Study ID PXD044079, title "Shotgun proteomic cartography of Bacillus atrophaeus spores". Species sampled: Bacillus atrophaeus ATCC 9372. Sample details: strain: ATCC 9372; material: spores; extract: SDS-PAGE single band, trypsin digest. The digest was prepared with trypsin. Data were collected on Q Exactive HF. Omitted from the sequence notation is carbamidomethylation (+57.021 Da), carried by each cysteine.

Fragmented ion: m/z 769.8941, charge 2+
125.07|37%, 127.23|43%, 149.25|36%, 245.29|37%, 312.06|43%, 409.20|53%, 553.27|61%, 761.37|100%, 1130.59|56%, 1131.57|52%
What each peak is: b3+ 409.20, prec-NH3++ 761.37, y11+ 1130.59
Potential peptides:
* RHDTWPTASAAIGR (about even)